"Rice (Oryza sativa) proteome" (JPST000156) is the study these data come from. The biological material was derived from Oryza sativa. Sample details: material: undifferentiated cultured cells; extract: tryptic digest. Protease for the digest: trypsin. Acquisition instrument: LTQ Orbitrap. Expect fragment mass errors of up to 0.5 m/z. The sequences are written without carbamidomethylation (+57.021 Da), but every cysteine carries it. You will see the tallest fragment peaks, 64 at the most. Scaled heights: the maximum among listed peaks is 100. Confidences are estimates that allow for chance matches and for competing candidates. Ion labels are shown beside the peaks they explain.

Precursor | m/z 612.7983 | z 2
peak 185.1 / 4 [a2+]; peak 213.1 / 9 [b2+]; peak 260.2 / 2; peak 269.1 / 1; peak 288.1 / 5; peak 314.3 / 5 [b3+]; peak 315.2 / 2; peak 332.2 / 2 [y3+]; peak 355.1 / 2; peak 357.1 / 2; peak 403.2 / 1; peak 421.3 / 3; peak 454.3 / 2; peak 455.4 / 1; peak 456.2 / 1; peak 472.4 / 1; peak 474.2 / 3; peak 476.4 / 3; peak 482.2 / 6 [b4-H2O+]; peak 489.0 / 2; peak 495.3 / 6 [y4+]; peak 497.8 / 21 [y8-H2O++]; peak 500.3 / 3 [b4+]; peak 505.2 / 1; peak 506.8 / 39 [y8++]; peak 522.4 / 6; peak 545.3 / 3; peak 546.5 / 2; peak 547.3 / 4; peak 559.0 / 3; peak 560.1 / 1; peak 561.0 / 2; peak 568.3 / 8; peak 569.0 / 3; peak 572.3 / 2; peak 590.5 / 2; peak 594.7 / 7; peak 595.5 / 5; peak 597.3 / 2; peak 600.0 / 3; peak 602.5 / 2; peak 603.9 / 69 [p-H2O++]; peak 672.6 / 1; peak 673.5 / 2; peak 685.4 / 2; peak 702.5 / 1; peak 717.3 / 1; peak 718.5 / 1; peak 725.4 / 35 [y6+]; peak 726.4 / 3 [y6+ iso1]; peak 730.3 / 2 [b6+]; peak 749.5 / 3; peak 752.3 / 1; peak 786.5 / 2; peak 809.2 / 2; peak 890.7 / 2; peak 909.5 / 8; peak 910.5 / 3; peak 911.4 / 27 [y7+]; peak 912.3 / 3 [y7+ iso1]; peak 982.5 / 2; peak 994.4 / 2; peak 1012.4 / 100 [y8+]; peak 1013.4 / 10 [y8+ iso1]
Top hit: LVTWDDYNAK
Probability correct: 99%
Lower-ranked matches: none close
Modified residues: none
Calculated mass: 1223.5823 Da
Mass error: -0.2 ppm
Explained intensity: 74%
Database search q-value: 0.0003
Neutral mass: 1223.582 Da
Order not fixed by the main ion series: L1-V2, N8-K10